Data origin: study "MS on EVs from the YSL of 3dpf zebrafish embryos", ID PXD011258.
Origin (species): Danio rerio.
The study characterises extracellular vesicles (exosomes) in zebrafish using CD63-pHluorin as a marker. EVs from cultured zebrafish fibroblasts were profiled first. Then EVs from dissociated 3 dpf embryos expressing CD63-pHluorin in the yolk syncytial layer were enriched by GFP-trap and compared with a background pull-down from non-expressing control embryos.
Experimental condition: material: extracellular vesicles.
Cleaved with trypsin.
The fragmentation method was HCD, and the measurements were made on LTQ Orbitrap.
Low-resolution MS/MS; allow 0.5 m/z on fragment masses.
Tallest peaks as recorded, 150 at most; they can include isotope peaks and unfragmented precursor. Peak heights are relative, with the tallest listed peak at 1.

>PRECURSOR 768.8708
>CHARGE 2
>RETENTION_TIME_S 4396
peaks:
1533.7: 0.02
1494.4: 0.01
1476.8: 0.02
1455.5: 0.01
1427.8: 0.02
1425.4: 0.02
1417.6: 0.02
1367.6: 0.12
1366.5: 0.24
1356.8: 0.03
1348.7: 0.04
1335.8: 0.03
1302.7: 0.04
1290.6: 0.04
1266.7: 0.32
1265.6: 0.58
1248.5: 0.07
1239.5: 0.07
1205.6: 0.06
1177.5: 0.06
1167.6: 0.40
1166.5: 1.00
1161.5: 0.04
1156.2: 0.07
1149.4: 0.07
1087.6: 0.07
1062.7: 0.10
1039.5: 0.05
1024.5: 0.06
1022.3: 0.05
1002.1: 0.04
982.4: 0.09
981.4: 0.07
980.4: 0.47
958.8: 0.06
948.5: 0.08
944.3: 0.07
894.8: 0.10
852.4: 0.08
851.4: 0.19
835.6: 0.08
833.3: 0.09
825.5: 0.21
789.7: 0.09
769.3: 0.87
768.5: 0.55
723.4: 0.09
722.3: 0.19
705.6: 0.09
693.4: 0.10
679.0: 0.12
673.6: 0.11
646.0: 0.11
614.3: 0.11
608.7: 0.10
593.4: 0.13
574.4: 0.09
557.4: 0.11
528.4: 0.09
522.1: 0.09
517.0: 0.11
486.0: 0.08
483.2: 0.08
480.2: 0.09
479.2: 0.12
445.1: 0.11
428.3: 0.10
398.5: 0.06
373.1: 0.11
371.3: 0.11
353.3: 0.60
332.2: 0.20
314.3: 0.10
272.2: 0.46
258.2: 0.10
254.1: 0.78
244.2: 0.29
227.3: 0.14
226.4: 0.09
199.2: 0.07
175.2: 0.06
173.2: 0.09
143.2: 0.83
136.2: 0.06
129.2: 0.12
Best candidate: [Carbamidomethyl]-ITVWEEENFQGK (prob. 80%); else none of these (prob. 20%)
Measured neutral mass: 1535.727 Da
Interpreted peaks: 332.2 y(3), 479.2 y(4), 593.4 y(5), 722.3 y(6), 851.4 y(7), 980.4 y(8), 1166.5 y(9), 1265.6 y(10), 1366.5 y(11), 272.2 b(2), 371.3 b(3), 557.4 b(4), 944.3 b(7), 1205.6 b(9), 129.2 y(1)-H2O, 314.3 y(3)-H2O, 1248.5 y(10)-NH3, 1348.7 y(11)-H2O, 254.1 b(2)-H2O, 353.3 b(3)-H2O, 143.2 a(1), 244.2 a(2), 1177.5 a(9), 723.4 y(6) M+1, 852.4 y(7) M+1, 981.4 y(8) M+1, 1167.6 y(9) M+1, 1266.7 y(10) M+1, 1367.6 y(11) M+1